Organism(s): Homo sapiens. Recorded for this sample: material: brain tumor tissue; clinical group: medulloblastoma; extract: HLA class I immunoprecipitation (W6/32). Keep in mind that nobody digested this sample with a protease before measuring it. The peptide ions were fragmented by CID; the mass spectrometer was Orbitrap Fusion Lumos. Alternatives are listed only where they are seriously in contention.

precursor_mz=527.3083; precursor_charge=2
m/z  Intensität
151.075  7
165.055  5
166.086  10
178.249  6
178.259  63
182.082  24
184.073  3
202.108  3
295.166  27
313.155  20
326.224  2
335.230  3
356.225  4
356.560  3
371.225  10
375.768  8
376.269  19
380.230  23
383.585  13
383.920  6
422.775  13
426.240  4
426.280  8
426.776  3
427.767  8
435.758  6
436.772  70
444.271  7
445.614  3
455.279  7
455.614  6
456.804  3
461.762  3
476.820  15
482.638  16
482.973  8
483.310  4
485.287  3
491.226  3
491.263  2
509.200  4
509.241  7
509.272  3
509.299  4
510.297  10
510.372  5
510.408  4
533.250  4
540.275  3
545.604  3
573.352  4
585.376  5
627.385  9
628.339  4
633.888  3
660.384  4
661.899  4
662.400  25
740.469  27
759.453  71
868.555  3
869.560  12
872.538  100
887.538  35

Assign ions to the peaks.
182.08 is y1 | 295.17 is y2 | 628.34 is y5 | 426.28 is b4 | 573.35 is b5 | 660.38 is b6 | 759.45 is b7 | 380.23 is b7++ | 872.54 is b8 | 436.77 is b8++ | 371.23 is b7-H2O++ | 427.77 is b8-H2O++

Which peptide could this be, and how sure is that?
RIGVFSVLY, 0.99

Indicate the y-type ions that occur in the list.
y1, y2 and y5.